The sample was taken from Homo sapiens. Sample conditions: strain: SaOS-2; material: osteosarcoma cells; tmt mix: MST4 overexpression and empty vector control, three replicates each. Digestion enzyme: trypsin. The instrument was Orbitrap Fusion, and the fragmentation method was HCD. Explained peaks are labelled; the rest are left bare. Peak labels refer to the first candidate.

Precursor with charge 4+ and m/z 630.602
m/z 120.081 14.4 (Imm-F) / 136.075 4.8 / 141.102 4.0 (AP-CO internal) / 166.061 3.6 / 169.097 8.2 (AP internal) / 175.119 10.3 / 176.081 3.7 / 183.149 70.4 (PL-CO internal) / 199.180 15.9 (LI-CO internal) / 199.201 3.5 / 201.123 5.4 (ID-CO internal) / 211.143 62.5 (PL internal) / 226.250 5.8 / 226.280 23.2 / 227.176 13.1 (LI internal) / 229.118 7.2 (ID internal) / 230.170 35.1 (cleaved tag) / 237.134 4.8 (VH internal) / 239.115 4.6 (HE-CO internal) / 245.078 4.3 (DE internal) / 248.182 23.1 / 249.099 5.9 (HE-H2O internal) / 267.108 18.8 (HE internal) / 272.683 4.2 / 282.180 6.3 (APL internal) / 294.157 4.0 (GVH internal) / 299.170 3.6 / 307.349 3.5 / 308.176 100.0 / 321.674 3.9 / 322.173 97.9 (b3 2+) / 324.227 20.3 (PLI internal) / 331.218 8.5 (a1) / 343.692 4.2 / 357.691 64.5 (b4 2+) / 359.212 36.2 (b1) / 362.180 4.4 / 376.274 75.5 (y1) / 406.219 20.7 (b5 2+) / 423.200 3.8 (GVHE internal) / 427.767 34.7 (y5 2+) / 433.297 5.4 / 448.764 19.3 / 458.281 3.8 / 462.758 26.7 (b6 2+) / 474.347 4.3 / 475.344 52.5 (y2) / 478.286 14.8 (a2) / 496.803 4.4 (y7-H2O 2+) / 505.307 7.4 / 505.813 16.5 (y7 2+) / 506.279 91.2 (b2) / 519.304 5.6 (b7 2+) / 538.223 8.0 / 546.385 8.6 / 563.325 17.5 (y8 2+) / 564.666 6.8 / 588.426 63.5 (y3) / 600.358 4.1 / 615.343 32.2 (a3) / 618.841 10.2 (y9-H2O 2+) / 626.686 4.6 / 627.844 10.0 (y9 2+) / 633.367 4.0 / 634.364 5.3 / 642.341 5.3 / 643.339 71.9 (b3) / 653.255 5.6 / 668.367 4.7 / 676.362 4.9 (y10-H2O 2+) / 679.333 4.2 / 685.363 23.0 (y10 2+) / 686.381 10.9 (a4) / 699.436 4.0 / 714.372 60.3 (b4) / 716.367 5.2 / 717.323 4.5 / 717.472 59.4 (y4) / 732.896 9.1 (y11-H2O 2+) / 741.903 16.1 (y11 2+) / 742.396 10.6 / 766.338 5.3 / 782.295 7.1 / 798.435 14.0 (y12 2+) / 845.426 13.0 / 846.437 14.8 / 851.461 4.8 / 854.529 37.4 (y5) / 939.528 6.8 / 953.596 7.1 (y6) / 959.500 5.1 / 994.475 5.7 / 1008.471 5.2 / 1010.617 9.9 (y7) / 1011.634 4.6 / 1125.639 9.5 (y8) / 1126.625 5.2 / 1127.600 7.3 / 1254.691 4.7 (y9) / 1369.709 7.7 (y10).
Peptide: (tmt)-EFHAPLIIDEN(deam)GVHELVK(tmt) (prob. 99%)
Mods: a TMT 6/10/11-plex tag on the N-terminus, deamidation on N11 and a TMT 6/10/11-plex tag on K18; Molecular formula: C110[13C]8H185N25[15N]2O33; Theoretical neutral mass: 2518.3837 Da; Backbone bonds with an ion: 17 of 17; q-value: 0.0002; Species: Homo sapiens; Stretches of unproven order: none